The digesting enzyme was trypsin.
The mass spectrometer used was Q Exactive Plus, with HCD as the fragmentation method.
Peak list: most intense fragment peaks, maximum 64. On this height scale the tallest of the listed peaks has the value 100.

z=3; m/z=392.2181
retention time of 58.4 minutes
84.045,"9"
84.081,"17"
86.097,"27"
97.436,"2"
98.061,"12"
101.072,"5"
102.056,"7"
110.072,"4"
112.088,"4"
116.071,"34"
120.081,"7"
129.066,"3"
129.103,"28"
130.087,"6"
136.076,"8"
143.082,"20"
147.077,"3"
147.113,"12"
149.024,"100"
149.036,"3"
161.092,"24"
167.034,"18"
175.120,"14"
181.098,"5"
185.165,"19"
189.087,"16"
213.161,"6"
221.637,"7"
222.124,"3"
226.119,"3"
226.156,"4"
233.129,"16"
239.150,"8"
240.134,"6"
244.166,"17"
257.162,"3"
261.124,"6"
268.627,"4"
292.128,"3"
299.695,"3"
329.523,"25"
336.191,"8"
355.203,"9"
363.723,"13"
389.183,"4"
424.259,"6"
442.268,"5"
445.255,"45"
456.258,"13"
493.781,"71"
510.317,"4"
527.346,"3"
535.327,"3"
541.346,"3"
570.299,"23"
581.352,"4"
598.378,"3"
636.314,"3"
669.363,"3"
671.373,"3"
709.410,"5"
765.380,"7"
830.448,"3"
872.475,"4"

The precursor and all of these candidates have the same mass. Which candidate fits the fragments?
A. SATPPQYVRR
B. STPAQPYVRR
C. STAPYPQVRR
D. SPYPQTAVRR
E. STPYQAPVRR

STPYQAPVRR (E). Ion matches (b and y): 1 for A, 4 for B, 3 for C, 1 for D and 8 for E.

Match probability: 0.99
Identified fragments:
m/z 84.045: Imm-Q-NH3
m/z 101.072: Imm-Q
m/z 112.088: Imm-R-NH3
m/z 136.076: Imm-Y
m/z 161.092: a2
m/z 175.120: y1
m/z 189.087: b2
m/z 299.695: y5^2
m/z 329.523: y8^3
m/z 363.723: y6^2
m/z 389.183: PYQ internal
m/z 445.255: y7^2
m/z 493.781: y8^2
m/z 510.317: y4-NH3
m/z 527.346: y4
m/z 581.352: y5-NH3
m/z 598.378: y5
m/z 709.410: y6-NH3
m/z 872.475: y7-NH3